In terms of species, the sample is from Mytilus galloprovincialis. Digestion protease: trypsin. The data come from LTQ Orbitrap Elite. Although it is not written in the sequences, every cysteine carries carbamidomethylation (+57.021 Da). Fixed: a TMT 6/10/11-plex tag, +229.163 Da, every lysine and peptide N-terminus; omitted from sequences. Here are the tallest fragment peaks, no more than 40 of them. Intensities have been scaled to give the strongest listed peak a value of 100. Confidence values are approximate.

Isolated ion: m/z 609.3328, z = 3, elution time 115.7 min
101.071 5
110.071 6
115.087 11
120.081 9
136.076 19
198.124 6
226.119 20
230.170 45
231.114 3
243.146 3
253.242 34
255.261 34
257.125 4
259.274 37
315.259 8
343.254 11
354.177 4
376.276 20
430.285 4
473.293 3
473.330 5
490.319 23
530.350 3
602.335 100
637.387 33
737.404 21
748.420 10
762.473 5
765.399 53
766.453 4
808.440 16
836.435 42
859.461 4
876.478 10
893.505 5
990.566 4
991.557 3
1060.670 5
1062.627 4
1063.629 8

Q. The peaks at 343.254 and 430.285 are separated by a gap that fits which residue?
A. The separation is 87.031, consistent with serine (S) at residue mass 87.032.

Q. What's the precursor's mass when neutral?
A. Mass (neutral) 1824.977 Da, computed as (m/z − 1.00728) × 3.

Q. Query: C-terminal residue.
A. K, that is, lysine.

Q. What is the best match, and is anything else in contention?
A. ISGDYAPQQFNK 99%

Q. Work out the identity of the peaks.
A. 376.276 (y1 +K) | 490.319 (y2 +N) | 637.387 (y3 +F) | 893.505 (y5 +QQ) | 343.254 (b1 +I) | 430.285 (b2 +S) | 602.335 (b4 +GD) | 765.399 (b5 +Y) | 836.435 (b6 +A) | 473.293 (y2-NH3) | 748.420 (y4-NH3) | 876.478 (y5-NH3) | 315.259 (a1) | 737.404 (a5) | 808.440 (a6) | 198.124 (internal PQ-CO) | 226.119 (internal PQ) | 257.125 (internal QQ) | 354.177 (internal PQQ) | 101.071 (imm(Q)) | 120.081 (imm(F)) | 136.076 (imm(Y)) | 230.170 (tag ion)

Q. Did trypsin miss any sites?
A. No missed sites.

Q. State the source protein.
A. Sperm microtubule inner protein 1 C-terminal domain-containing protein (MGAL_10B024071, A0A8B6G6D6), residues 68 to 79.

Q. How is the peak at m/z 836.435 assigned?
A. The ion b6 accounts for m/z 836.435: the first 6 residues (ISGDYA), charge 1+.